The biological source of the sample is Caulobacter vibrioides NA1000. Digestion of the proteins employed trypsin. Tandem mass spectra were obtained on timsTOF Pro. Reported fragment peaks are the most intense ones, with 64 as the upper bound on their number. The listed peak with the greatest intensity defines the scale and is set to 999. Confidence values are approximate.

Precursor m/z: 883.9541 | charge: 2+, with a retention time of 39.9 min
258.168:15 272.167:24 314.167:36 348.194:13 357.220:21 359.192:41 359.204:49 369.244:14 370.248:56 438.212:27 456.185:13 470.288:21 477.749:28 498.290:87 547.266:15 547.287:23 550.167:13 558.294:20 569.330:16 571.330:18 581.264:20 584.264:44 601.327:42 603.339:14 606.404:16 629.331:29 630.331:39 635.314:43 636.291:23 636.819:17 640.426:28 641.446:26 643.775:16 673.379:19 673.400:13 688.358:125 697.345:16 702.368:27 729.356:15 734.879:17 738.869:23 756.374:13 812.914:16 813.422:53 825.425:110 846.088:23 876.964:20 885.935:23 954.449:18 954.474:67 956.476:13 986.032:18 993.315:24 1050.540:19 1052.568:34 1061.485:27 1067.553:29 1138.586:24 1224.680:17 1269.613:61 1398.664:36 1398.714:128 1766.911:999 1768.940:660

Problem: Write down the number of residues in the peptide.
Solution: 16 residues long.

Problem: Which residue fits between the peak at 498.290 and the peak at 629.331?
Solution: Between the peaks lies a gap of 131.041, matching methionine (M), for which the residue mass is 131.040.

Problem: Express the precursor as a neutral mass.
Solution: 1765.894 Da, i.e. (m/z − 1.00728) × 2.

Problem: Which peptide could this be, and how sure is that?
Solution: AAILEMALEHSELSPR
Assignment confidence: near certain, 99%
Other possibilities: -

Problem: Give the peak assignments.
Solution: 272.167 y2 | 359.204 y3 | 601.327 y5 | 688.358 y6 | 825.425 y7 | 954.474 y8 | 1067.553 y9 | 1138.586 y10 | 1269.613 y11 | 635.314 y11++ | 1398.664 y12 | 756.374 y13++ | 812.914 y14++ | 369.244 b4 | 498.290 b5 | 629.331 b6 | 1050.540 y9-NH3 | 1766.911 precursor | 314.167 internal ALE

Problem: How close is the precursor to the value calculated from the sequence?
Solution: The calculated m/z is 883.9589, so the error is -5.4 ppm.